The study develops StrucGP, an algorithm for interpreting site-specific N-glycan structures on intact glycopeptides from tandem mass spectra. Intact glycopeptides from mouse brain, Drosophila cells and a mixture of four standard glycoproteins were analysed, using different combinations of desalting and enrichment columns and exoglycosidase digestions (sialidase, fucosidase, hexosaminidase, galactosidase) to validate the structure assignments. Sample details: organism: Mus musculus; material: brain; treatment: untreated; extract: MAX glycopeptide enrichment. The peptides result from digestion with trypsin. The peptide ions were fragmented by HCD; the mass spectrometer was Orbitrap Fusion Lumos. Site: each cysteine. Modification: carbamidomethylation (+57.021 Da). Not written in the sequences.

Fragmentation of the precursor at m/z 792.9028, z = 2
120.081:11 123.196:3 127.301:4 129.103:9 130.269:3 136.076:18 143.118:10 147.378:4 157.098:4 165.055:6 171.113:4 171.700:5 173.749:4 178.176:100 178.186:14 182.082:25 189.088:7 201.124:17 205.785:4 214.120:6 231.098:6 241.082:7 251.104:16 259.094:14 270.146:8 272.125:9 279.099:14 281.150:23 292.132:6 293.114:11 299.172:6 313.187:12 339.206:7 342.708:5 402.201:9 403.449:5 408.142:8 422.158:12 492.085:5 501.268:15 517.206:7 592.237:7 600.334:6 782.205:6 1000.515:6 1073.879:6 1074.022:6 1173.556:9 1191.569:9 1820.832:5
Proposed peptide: TSVNVVGDSFGAGIVY
Confidence: 90%
Molecular formula: C71H109N17O24 | Calculated monoisotopic mass: 1583.7831 Da | Matched intensity: 33% | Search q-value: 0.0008 | Specificity: one end was not made by the enzyme
Peak labels: 182.082 y1, 281.150 y2, 189.088 b2, 402.201 b4, 501.268 b5, 600.334 b6, 1191.569 b13, 270.146 b3-H2O, 1173.556 b13-H2O, 272.125 VGD internal, 292.132 SFG internal, 299.172 GAGI internal, 313.187 VNV internal, 120.081 F immonium, 136.076 Y immonium